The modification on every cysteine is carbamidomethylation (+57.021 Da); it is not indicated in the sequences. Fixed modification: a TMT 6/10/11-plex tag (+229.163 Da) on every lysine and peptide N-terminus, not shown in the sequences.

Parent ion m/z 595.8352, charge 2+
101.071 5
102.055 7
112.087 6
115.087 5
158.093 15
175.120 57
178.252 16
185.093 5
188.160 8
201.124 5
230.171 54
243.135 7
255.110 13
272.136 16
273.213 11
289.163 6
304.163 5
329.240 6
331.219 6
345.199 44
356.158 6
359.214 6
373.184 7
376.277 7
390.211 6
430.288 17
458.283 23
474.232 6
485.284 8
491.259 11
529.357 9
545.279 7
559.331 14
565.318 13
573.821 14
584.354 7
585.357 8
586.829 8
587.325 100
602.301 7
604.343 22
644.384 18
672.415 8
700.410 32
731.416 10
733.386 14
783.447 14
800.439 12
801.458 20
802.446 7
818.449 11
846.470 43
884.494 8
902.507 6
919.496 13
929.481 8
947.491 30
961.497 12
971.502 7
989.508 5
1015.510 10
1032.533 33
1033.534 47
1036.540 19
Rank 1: DIEITTNR
ID confidence: 99%
Theoretical neutral mass: 1189.6506 Da
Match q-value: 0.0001
What each peak is:
101.071 5 unassigned
102.055 7 imm. E
112.087 6 imm. R-NH3
115.087 5 unassigned
158.093 15 y1-NH3
175.120 57 y1
178.252 16 unassigned
185.093 5 unassigned
188.160 8 unassigned
201.124 5 unassigned
230.171 54 cleaved tag
243.135 7 int. IE
255.110 13 unassigned
272.136 16 y2-NH3
273.213 11 unassigned
289.163 6 y2
304.163 5 unassigned
329.240 6 unassigned
331.219 6 unassigned
345.199 44 b1
356.158 6 unassigned
359.214 6 unassigned
373.184 7 y3-NH3
376.277 7 unassigned
390.211 6 y3
430.288 17 a2
458.283 23 b2
474.232 6 y4-NH3
485.284 8 unassigned
491.259 11 y4
529.357 9 unassigned
545.279 7 unassigned
559.331 14 a3
565.318 13 unassigned
573.821 14 unassigned
584.354 7 unassigned
585.357 8 unassigned
586.829 8 precursor-H2O²⁺
587.325 100 b3
602.301 7 unassigned
604.343 22 y5
644.384 18 unassigned
672.415 8 a4
700.410 32 b4
731.416 10 unassigned
733.386 14 y6
783.447 14 b5-H2O
800.439 12 unassigned
801.458 20 b5
802.446 7 unassigned
818.449 11 unassigned
846.470 43 y7
884.494 8 b6-H2O
902.507 6 b6
919.496 13 unassigned
929.481 8 unassigned
947.491 30 unassigned
961.497 12 unassigned
971.502 7 unassigned
989.508 5 unassigned
1015.510 10 unassigned
1032.533 33 unassigned
1033.534 47 unassigned
1036.540 19 unassigned

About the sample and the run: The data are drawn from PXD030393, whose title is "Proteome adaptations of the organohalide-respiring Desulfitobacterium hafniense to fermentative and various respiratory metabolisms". Organism of origin: Desulfitobacterium hafniense DCB-2. The sample: strain: DCB-2; material: cells; extract: OFF-Gel peptide fraction; fraction: 01. Peptides were generated by digestion with trypsin. Setup: Orbitrap Fusion Lumos, HCD.